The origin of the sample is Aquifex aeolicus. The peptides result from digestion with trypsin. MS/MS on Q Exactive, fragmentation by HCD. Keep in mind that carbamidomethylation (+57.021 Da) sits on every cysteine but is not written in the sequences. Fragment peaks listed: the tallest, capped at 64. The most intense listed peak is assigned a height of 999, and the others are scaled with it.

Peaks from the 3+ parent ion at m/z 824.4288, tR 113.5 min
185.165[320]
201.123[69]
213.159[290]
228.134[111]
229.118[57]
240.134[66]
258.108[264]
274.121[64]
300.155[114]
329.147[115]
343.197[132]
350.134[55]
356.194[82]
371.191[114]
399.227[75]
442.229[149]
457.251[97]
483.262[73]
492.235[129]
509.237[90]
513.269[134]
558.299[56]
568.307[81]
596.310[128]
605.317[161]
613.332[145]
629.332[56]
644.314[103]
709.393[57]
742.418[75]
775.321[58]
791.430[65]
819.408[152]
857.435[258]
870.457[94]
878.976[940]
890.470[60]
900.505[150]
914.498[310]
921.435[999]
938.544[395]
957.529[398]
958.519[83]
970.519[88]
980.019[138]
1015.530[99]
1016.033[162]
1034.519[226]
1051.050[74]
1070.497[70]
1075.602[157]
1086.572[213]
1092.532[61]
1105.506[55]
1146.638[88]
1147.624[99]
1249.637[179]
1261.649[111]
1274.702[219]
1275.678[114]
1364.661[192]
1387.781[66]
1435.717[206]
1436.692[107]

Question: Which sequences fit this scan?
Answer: AADIAAMAPGTNIGAAHPVLATPQGR [99%]

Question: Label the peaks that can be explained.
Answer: b3 (258.108); int AAM (274.121); int ADI (300.155); a4 (343.197); int NIGA (356.194); b4 (371.191); b5 (442.229); y4 (457.251); b6 (513.269); y5 (558.299); y6 (629.332); b7 (644.314); y7 (742.418); y18-NH3²⁺ (870.457); y18²⁺ (878.976); y19²⁺ (914.498); y9 (938.544); y20²⁺ (980.019); y21²⁺ (1015.530); y21²⁺ M+1 (1016.033); y22²⁺ (1051.050); y10 (1075.602); y11 (1146.638); y13 (1274.702); y14 (1387.781)

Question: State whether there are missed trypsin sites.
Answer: The peptide contains none.